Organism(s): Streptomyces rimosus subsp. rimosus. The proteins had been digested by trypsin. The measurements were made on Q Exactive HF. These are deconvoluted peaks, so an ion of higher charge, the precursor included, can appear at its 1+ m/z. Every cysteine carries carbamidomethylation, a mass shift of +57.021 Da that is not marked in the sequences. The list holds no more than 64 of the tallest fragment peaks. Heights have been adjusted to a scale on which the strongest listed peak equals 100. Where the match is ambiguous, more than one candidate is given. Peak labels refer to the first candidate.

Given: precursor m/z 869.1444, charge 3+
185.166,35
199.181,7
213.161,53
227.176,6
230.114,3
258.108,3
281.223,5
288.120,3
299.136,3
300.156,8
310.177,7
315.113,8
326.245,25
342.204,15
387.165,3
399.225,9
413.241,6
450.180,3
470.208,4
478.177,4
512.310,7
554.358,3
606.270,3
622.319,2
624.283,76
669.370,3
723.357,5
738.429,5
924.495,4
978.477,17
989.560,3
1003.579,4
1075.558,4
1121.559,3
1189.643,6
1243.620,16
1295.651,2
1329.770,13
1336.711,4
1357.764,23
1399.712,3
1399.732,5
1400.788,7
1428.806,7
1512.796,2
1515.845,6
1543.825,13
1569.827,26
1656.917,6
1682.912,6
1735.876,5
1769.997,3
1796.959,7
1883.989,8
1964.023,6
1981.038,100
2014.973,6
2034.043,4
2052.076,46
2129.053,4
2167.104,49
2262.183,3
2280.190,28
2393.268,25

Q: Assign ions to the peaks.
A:
a2: 185.166
internal-LL-CO: 199.181
b2: 213.161
internal-LL: 227.176
internal-PSN: 299.136
internal-LDA: 300.156
y2: 310.177
internal-PGC: 315.113
b3: 326.245
internal-LLD: 342.204
internal-LLDA: 413.241
y3: 470.208
internal-PGCY: 478.177
b5: 554.358
y12^2: 622.319
y5: 624.283
y6: 723.357
y9: 978.477
y12: 1243.620
y13: 1399.712
y14: 1512.796
y15: 1569.827
y16: 1682.912
y17: 1796.959
y18: 1883.989
y19-NH3: 1964.023
y19: 1981.038
y20: 2052.076
y21: 2167.104
y22-H2O: 2262.183
y22: 2280.190
y23: 2393.268

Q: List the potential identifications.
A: IVLLDAPSNLGLRPPAPGTVPGCYK
Probability correct: 99%